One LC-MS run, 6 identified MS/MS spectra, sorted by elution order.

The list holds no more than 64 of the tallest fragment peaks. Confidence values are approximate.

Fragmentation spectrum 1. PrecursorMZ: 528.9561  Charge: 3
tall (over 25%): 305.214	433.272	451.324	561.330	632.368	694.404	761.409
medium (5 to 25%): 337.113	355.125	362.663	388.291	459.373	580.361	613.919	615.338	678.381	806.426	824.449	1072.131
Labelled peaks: [(305.214, "intact tag"), (433.272, "b1"), (451.324, "y1"), (561.330, "b2"), (580.361, "y2"), (615.338, "b3-NH3"), (632.368, "b3"), (694.404, "y3"), (761.409, "b4"), (806.426, "y4-NH3")]
Candidate: (+304.21)-QQAEENEK(+304.21) selected as M+1 (0.99)
PTMs: a TMTpro tag on the N-terminus and a TMTpro tag on K8; Protein: Raftlin (RFTN1, Q14699); Position in protein: 472-479

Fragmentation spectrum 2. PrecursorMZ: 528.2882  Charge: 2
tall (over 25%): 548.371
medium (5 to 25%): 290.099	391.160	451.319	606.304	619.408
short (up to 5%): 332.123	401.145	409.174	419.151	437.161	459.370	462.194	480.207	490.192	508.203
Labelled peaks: [(290.099, "b3"), (419.151, "b4-H2O"), (437.161, "b4"), (451.319, "y1"), (480.207, "a5"), (490.192, "b5-H2O"), (508.203, "b5"), (548.371, "y2"), (619.408, "y3")]
Candidate: SDSFAPK(+304.21) (0.95)
PTMs: a TMTpro tag on K7; Protein: Thyroid hormone receptor-associated protein 3 (THRAP3, Q9Y2W1); Position in protein: 390-396

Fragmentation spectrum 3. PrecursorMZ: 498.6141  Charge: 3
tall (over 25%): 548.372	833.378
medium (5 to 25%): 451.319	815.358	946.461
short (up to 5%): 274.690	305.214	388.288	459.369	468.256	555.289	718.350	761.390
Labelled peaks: [(274.690, "y2++"), (305.214, "intact tag"), (451.319, "y1"), (468.256, "b4"), (548.372, "y2"), (555.289, "b5"), (718.350, "b6"), (833.378, "b7"), (946.461, "b8")]
Candidate: RPVDSYDIPK(+304.21) (0.99)
PTMs: a TMTpro tag on K10; Protein: LIM domain only protein 7 (LMO7, Q8WWI1); Position in protein: 1396-1405

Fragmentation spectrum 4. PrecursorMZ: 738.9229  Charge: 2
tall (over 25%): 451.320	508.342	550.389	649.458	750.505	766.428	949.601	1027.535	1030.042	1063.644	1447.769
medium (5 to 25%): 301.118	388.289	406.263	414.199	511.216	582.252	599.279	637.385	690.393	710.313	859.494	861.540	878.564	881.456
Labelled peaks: [(301.118, "b3"), (414.199, "b4"), (451.320, "y1"), (511.216, "b5-NH3"), (550.389, "y2"), (582.252, "b6-NH3"), (599.279, "b6"), (649.458, "y3"), (710.313, "b7-NH3"), (750.505, "y4"), (861.540, "y5-NH3"), (878.564, "y5"), (949.601, "y6"), (1063.644, "y7")]
Candidate: NADLNAQTVVK(+304.21) (0.99)
PTMs: a TMTpro tag on K11; Protein: Protein PRRC2C (PRRC2C, Q9Y520); Position in protein: 1516-1526

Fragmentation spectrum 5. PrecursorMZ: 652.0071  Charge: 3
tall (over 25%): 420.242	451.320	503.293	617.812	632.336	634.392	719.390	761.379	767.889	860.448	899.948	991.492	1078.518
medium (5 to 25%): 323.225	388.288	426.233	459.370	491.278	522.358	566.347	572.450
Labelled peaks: [(420.242, "b1"), (491.278, "b2"), (503.293, "y5"), (617.812, "y11++"), (632.336, "y6"), (719.390, "b4"), (761.379, "y7"), (860.448, "y8"), (991.492, "y9"), (1078.518, "y10")]
Candidate: (+304.21)-DALDRSMVEEGTGLR selected as M+1 (0.99)
PTMs: a TMTpro tag on the N-terminus; Protein: Plectin (PLEC, Q15149); Position in protein: 4585-4599

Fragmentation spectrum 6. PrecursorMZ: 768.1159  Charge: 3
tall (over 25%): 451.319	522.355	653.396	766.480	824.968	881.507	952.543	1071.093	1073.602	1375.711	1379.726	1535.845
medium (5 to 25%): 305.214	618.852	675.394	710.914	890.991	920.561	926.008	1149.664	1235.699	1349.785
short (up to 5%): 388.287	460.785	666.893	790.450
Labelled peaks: [(305.214, "intact tag"), (451.319, "y1"), (460.785, "b5++"), (522.355, "y2"), (618.852, "b9++"), (653.396, "y3"), (675.394, "b10++"), (710.914, "b11++"), (766.480, "y4"), (790.450, "b4-NH3"), (824.968, "b13++"), (881.507, "y5"), (920.561, "b5"), (926.008, "b15++"), (952.543, "y6"), (1149.664, "b8"), (1349.785, "b10"), (1535.845, "b12")]
Candidate: (+304.21)-FQRAITGASLADIMAK(+304.21) selected as M+1 (0.99)
PTMs: a TMTpro tag on the N-terminus and a TMTpro tag on K16; Protein: Large ribosomal subunit protein eL24 (RPL24, P83731); Position in protein: 78-93

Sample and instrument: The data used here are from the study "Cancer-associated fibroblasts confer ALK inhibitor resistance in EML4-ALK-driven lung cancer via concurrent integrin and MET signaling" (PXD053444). Material from Homo sapiens was analysed. The study asks how cancer-associated fibroblasts make EML4-ALK-driven non-small cell lung cancer cells resistant to ALK kinase inhibitors. Cell-type-specific labelling with amino acid precursors (CTAP) was combined with TMTpro 16-plex expression proteomics to compare cancer cells in monoculture and in coculture with fibroblasts, treated with vehicle (DMSO) or an ALK inhibitor, with 4 replicates each. All runs here are high-pH fractions of one multiplexed pool. Sample details: run type: fraction series; extract: whole proteome (no phospho-enrichment); tmt channels: vehicle (DMSO) or ALK inhibitor (AL1), monoculture or coculture with fibroblasts, 4 replicates each; fraction: 05. The protease here was trypsin. Tandem mass spectra were obtained on Q Exactive.